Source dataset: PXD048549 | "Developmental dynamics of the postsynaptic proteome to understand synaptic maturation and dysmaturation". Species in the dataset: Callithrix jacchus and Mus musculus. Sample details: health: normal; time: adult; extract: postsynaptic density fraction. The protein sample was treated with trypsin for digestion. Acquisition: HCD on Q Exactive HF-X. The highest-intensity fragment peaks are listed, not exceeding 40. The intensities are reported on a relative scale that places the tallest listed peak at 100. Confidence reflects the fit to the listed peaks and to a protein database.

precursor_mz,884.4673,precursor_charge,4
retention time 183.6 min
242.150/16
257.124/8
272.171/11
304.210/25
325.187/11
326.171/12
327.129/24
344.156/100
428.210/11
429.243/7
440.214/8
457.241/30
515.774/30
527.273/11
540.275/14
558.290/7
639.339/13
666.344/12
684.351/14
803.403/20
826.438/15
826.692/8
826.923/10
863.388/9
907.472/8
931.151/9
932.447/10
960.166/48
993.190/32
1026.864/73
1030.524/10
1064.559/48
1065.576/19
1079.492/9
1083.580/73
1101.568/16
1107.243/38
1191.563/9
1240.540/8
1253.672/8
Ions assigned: 272.171 y2+ +PR, 1030.524 y9+, 515.774 y9++, 907.472 y25+++, 931.151 y26+++ +A, 960.166 y27+++ +S, 993.190 y28+++ +V, 1026.864 y29+++ +T, 1064.559 y30+++ +L, 1107.243 y31+++ +Q, 344.156 b3+ +SQQ, 457.241 b4+ +L, 558.290 b5+ +T, 327.129 b3-NH3+, 440.214 b4-NH3+, 540.275 b5-H2O+, 639.339 b6-H2O+, 429.243 a4+, 242.150 int. QL, 257.124 int. QQ
What it could be:
- SQQLTVSAAQKPRPSSGNLLQSPEPSYGPTRPR 90%
Mods: none
Elemental formula: C151H248N48O50
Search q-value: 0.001
Species: Callithrix jacchus
Order not shown by the fragments: S1-Q2, A9-E24, P25-R31, P32-R33